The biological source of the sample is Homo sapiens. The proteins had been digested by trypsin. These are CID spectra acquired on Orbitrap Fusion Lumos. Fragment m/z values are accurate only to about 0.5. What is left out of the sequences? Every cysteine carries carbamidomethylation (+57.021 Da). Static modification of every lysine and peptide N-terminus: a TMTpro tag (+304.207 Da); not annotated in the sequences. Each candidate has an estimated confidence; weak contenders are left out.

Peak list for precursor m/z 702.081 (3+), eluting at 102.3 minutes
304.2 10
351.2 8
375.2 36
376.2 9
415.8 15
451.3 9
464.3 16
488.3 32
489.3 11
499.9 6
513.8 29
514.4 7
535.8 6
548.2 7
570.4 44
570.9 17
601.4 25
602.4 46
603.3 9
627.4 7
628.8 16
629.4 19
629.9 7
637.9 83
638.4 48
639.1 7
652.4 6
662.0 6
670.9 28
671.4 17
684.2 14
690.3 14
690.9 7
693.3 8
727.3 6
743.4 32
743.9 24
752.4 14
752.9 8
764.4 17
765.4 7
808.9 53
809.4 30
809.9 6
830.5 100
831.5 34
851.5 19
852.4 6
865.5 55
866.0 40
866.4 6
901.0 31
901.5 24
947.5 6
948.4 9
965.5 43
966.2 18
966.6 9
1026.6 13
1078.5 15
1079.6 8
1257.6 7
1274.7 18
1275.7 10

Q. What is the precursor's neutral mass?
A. It comes to 2103.221 Da, via (m/z − 1.00728) × 3.

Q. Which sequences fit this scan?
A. ALLVEPVINSYLLAER (high)

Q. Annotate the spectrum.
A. b5 at 830.5, y11++ at 637.9, b3 at 602.4, b8++ at 570.4, y8 at 965.5, b13++ at 866.0, y3 at 375.2, b5 isotope at 831.5, y4 at 488.3, b14++ at 901.0, b12++ at 809.4, b7++ at 513.8, b10++ at 670.9, y5 at 601.4, y7 at 851.5, y11 at 1274.7, y6 at 764.4, b6++ at 464.3, y11-H2O++ at 628.8, b5++ at 415.8, y9 at 1078.5, b11++ or y13++ at 752.4, b7 at 1026.6, y2 at 304.2, y11 isotope at 1275.7, b3 isotope at 603.3, y9 isotope at 1079.6, b4++ at 351.2, b9++ at 627.4, y11-NH3 at 1257.6, y6 isotope at 765.4, y7 isotope at 852.4, b10-H2O++ at 662.0, y8-H2O at 947.5

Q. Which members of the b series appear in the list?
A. b3, b4, b5, b6, b7, b8, b9, b10, b12, b13 and b14.

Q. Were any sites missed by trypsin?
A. No.